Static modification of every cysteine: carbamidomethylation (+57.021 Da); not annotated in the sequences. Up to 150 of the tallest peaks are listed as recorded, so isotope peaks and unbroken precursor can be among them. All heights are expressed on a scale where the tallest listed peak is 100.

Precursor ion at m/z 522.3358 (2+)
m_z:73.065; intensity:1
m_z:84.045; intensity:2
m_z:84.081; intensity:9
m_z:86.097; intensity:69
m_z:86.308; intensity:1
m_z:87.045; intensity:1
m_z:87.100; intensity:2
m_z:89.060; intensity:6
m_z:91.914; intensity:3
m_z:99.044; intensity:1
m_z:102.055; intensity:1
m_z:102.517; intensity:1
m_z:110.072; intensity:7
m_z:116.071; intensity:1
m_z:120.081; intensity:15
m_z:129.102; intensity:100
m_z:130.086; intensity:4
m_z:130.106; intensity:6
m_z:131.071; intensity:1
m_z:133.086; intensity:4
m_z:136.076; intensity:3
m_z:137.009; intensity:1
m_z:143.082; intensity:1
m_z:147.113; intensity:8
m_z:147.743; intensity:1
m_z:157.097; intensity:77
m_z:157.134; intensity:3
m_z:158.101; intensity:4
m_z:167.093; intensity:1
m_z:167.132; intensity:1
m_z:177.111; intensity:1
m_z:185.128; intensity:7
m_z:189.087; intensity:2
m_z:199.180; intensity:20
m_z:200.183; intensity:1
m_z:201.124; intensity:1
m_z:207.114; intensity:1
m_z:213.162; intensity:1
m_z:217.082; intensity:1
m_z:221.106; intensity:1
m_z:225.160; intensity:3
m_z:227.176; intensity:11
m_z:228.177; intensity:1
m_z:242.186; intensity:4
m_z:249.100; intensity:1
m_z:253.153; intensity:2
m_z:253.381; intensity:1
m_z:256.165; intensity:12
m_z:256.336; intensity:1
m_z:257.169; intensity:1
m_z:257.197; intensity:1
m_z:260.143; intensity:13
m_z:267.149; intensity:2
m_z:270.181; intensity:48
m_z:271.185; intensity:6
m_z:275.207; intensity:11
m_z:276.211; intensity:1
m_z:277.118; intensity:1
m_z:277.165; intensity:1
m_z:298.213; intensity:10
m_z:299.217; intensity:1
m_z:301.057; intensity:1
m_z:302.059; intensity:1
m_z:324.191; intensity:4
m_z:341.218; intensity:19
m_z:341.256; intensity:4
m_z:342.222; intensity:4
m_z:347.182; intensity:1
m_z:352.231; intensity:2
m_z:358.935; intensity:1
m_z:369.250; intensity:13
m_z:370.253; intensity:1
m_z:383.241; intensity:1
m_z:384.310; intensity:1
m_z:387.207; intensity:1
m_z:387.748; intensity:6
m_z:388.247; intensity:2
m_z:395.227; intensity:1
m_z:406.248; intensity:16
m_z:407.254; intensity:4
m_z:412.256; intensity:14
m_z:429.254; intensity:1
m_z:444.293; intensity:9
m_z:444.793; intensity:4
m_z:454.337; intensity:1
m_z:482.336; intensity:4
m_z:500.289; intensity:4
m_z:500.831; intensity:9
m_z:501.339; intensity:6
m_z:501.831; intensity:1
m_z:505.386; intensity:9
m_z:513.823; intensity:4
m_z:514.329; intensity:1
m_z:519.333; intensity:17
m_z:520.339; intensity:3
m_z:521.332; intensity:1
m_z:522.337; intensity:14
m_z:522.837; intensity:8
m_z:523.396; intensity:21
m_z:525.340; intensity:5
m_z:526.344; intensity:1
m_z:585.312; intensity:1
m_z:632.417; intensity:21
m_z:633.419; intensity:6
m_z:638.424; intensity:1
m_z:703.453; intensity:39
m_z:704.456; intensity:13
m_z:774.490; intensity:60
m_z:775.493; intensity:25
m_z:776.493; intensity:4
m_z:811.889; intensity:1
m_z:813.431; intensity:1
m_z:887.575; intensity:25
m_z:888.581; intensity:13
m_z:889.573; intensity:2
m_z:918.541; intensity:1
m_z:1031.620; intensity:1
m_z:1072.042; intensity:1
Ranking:
1. [+43.0058]-ILAAIIMKK (99%)
PTMs: carbamylation on the N-terminus | Monoisotopic mass: 1042.6573 Da | Matched intensity: 84% | Bond coverage: 8 of 8 | Taxon: Homo sapiens | Order taken from the database: none
Fragment ions: 84.081: immonium K-NH3; 86.097: immonium L/I; 87.100: immonium L/I M+1; 129.102: a1; 130.086: y1-NH3; 130.106: a1 M+1; 143.082: AA internal; 147.113: y1; 157.097: b1; 157.134: LA-CO internal; 158.101: b1 M+1; 185.128: LA internal; 199.180: II-CO internal; 200.183: II-CO internal M+1; 227.176: II internal; 228.177: II internal M+1; 242.186: a2; 256.165: LAA internal; 257.169: LAA internal M+1; 257.197: y2-H2O; 260.143: MK internal; 270.181: b2; 271.185: b2 M+1; 275.207: y2; 276.211: y2 M+1; 298.213: AII internal; 299.217: AII internal M+1; 341.218: b3; 342.222: b3 M+1; 352.231: y6++; 369.250: LAAI internal; 370.253: LAAI internal M+1; 387.748: y7++; 388.247: y7++ M+1; 406.248: y3; 407.254: y3 M+1; 412.256: b4; 429.254: AIIM internal; 444.293: y8++; 444.793: y8++ M+1; 513.823: prec-NH3++; 514.329: prec-NH3++ M+1; 519.333: y4; 520.339: y4 M+1; 522.337: prec++; 522.837: prec++ M+1; 525.340: b5; 526.344: b5 M+1; 632.417: y5; 633.419: y5 M+1; 638.424: b6; 703.453: y6; 704.456: y6 M+1; 774.490: y7; 775.493: y7 M+1; 776.493: y7 M+2; 887.575: y8; 888.581: y8 M+1

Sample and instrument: Sample species: Homo sapiens. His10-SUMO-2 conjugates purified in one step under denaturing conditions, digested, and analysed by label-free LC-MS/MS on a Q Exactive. Sample conditions: strain: U2OS; treatment: hydroxyurea; time: 24 h; extract: His10-SUMO-2 conjugate purification (denaturing). The proteins had been digested by trypsin. Note that fragmentation was by HCD.